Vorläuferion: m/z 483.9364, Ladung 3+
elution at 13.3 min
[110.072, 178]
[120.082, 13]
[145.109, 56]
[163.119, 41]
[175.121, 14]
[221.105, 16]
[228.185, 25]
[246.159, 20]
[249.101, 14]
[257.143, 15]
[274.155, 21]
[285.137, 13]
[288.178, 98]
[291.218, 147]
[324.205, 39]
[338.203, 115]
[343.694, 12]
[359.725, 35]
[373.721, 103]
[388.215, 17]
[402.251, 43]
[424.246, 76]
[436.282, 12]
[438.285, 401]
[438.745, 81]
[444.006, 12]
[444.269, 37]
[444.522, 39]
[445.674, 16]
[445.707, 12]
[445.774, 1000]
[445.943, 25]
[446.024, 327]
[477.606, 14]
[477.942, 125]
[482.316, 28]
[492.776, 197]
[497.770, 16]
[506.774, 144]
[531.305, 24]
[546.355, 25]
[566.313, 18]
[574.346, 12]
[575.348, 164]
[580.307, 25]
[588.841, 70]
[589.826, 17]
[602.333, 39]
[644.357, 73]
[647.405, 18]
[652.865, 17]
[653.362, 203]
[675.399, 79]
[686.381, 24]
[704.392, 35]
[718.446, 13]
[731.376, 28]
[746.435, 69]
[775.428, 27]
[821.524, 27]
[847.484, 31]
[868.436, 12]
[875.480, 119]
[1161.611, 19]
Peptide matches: {"(itraq4)-EK(itraq4)EAEHFK(itraq4)": "near certain, 99%"}
Modifications: an iTRAQ 4-plex tag on the N-terminus, an iTRAQ 4-plex tag on K2 and an iTRAQ 4-plex tag on K8 | Theoretical neutral mass: 1448.7989 Da | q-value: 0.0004 | Species: Homo sapiens | Neutral mass: 1448.787 Da
Peak assignments: y1 = 291.218; y2 = 438.285; y3 = 575.348; y3^2 = 288.178; y4 = 704.392; y5 = 775.428; y5^2 = 388.215; y7^2 = 588.841; b1 = 274.155; b2 = 546.355; b3 = 675.399; b3^2 = 338.203; b4 = 746.435; b4^2 = 373.721; b5 = 875.480; b6^2 = 506.774; b7^2 = 580.307; y4-H2O = 686.381; y4-H2O^2 = 343.694; b6-H2O^2 = 497.770; a1 = 246.159; a3 = 647.405; a4 = 718.446; a5 = 847.484; precursor-H2O^3 = 477.942; internal-HF-CO = 257.143; internal-HF = 285.137; internal-K(itraq4)E = 402.251; internal-K(itraq4)EAE = 602.333; imm(H) = 110.072; imm(F) = 120.082; whole tag = 145.109

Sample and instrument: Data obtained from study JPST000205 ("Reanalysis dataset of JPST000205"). The material is from Homo sapiens. The sample: strain: HCT116; material: cells; health: colorectal cancer; itraq mix: metastatic clone (116, 117) vs non-metastatic parent clone (114, 115). Peptides were generated by digestion with trypsin. MS used: LTQ Orbitrap Velos.